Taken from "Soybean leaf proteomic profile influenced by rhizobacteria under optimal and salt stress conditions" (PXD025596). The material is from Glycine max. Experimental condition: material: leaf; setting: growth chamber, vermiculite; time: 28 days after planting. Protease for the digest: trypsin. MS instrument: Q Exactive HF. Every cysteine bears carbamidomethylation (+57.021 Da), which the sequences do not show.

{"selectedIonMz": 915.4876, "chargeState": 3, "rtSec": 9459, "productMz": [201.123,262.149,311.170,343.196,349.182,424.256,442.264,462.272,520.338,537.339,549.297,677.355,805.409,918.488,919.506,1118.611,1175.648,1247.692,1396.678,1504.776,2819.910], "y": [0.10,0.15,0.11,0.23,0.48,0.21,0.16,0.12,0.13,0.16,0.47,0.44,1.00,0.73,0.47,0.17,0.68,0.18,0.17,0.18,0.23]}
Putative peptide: TAIGVLGDLADTLGSNAGSLIQQSLSSR
Confidence: strong, 90%
Elemental formula: C115H198N34O43; Monoisotopic mass: 2743.4352 Da; Error: +2.1 ppm; Bonds covered: 12 of 27; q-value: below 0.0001; Protein match: Importin N-terminal domain-containing protein (LOC100785130, I1KAV1); Protein positions: 813-840; Order not shown by the fragments: T1-G4, L6-L13, G14-A17, S19-L20, S27-R28
Fragment ions: 262.15 y2, 349.18 y3, 462.27 y4, 549.30 y5, 677.36 y6, 805.41 y7, 918.49 y8, 1118.61 y10, 1175.65 y11, 1504.78 y15, 343.20 b4, 442.26 b5, 424.26 b5-18, 537.34 b6-18, 201.12 internal-SL